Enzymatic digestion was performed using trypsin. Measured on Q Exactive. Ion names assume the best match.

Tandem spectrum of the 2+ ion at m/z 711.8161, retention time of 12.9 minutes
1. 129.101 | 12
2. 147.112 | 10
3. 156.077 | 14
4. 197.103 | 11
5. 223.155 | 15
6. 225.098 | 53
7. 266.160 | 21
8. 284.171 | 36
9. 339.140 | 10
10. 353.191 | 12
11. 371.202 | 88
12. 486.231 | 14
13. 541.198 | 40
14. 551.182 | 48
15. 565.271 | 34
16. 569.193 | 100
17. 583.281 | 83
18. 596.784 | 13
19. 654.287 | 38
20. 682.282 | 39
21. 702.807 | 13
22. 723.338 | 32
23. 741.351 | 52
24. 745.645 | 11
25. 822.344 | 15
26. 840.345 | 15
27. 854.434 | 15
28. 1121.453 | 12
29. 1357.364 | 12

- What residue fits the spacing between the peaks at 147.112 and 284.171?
  Spacing 137.059 -> histidine (H), residue mass 137.059.

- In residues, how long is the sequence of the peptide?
  Number of residues: 14.

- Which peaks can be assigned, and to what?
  {"147.11": "y1 +K", "284.17": "y2 +H", "371.20": "y3 +S", "486.23": "y4 +N(+0.98)", "583.28": "y5 +P", "741.35": "y7 +GT", "854.43": "y8 +I", "596.78": "y12(2+)", "569.19": "b6", "682.28": "b7 +I", "840.35": "b9 +GT", "129.10": "y1-H2O", "266.16": "y2-H2O", "353.19": "y3-H2O", "565.27": "y5-H2O", "723.34": "y7-H2O", "551.18": "b6-H2O", "1121.45": "b12-H2O", "541.20": "a6", "702.81": "parent-H2O(2+)", "197.10": "internal-SH-CO", "225.10": "internal-SH", "339.14": "internal-GGSH"}

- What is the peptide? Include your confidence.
  1. DDGGSHIGTPN(+0.98)SHK	very strong, 99%